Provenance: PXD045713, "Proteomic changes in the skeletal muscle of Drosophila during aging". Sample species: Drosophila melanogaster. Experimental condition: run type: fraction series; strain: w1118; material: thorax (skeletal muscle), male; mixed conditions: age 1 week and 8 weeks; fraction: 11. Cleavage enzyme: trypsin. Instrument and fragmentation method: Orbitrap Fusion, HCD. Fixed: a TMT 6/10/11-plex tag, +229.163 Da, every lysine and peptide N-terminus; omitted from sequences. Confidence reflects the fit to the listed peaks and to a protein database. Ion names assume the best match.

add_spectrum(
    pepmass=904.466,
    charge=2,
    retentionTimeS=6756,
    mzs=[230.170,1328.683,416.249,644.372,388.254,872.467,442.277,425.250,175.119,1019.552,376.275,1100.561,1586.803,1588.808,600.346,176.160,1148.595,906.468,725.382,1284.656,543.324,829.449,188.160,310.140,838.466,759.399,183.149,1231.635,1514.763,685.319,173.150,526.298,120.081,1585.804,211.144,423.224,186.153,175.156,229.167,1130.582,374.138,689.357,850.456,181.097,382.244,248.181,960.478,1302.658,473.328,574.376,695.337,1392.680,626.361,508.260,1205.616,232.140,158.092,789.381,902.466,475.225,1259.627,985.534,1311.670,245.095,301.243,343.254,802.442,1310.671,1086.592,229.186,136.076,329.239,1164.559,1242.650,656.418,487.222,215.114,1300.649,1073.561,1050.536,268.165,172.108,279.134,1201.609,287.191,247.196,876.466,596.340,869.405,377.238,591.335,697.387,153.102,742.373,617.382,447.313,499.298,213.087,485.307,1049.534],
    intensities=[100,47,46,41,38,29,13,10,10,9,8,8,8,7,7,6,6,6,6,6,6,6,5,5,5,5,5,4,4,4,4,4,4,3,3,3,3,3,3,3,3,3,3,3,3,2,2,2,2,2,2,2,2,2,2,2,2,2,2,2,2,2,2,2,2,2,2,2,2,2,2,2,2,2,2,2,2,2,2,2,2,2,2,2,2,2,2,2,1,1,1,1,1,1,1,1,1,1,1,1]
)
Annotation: imm(F) at 120.08, y1-NH3 at 158.09, y1 at 175.12, y2-NH3 at 215.11, intact tag at 230.17, y2 at 232.14, PLG internal at 268.17, PM(+15.99)E internal at 374.14, a1 at 388.25, b1 at 416.25, y4-NH3 at 425.25, y4 at 442.28, a2 at 485.31, PM(+15.99)EL internal at 487.22, y5-NH3 at 526.30, y5 at 543.32, b3-CH4SO at 596.34, y6-H2O at 626.36, y6 at 644.37, b4-CH4SO at 725.38, y7-NH3 at 742.37, y7 at 759.40, b4 at 789.38, b5-CH4SO at 838.47, precursor-CH4SO++ at 872.47, b5 at 902.47, y8 at 906.47, b6-CH4SO at 985.53, y9 at 1019.55, b6 at 1049.53, b6 isotope at 1050.54, b7-CH4SO at 1100.56, y10-H2O at 1130.58, y10 at 1148.60, b7 at 1164.56, b8-CH4SO at 1201.61, y11-CH4SO at 1231.64, b9-CH4SO at 1302.66, y12-CH4SO at 1328.68, y12 at 1392.68
Proposed peptides:
* WPM(+15.99)ELFDTTPLGR: confident, 99%
Chemical formula: C80[13C]4H127N18[15N]O23S; Calculated mass: 1806.9177 Da; Share of listed intensity explained: 72%; Residues the ladder does not order: P2-M3, P10-L11